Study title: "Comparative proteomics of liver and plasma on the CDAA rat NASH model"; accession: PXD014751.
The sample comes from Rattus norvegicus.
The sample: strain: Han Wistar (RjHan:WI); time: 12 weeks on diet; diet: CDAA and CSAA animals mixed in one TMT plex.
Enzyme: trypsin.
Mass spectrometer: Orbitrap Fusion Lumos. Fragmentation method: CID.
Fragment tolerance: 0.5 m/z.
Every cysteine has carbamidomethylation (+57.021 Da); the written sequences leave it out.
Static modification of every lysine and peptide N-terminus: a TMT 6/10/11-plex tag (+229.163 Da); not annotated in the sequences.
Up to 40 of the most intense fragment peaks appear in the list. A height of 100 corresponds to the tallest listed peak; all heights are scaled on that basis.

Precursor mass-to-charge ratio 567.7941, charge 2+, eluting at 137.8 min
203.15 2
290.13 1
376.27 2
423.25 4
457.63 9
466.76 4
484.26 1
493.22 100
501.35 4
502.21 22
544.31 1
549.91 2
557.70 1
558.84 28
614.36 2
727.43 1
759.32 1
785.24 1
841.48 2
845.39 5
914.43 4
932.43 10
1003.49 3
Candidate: NLSDDASAL
Reliability: 99%
Lower-ranked matches: none close
Modifications: only the fixed ones; Elemental formula: C44[13C]4H80N11[15N]O19; Monoisotopic mass: 1133.5767 Da; Backbone bonds with an ion: 4 of 8; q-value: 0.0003; Order taken from the database: N1-S3, D4-A6
What each peak is:
m/z 203.15: y2
m/z 290.13: y3
m/z 544.31: b3
m/z 558.84: prec-H2O²⁺
m/z 845.39: b6
m/z 914.43: b7-H2O
m/z 932.43: b7
m/z 1003.49: b8